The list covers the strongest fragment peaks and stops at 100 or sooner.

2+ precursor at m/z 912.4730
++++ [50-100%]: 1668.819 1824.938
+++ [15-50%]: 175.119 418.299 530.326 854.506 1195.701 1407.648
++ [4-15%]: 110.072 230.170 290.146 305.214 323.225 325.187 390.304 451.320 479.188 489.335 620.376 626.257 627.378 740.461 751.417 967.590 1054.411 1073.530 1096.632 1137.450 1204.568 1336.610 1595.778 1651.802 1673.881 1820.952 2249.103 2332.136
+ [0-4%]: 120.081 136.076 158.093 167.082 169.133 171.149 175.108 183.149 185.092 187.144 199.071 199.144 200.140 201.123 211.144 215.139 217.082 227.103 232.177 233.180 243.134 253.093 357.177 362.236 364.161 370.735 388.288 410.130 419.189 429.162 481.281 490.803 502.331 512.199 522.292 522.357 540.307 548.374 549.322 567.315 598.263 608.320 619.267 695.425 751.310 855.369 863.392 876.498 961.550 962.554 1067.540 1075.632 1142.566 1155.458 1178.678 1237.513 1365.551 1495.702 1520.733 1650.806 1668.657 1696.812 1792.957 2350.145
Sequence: (+304.21)-IAMMPLLMAEEDR (99%)
Modified residues: a TMTpro tag on the N-terminus | Monoisotopic mass: 1822.9316 Da | Mass error: -0.1 ppm | Backbone bonds with an ion: 9 of 12 | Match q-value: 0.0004 | Protein match: NADH dehydrogenase [ubiquinone] 1 alpha subcomplex subunit 13 (NDUFA13, A0A9F2QZF5) | Observed mass: 1822.931 Da | Order taken from the database: P5-L6, L7-M8, A9-E10
Peak identities: 158.093 (y1-NH3); 175.119 (y1); 290.146 (y2); 305.214 (intact tag); 390.304 (a1); 418.299 (b1); 419.189 (y3); 489.335 (b2); 619.267 (y5); 620.376 (b3); 751.417 (b4); 863.392 (y7); 961.550 (b6); 962.554 (b6 13C); 1073.530 (y9); 1204.568 (y10)

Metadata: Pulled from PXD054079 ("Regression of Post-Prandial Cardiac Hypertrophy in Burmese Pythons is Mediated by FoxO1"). Taxonomy: Python bivittatus. Protease used: trypsin. Run on Q Exactive HF-X. The software merged each recognised isotope cluster into one peak at charge 1.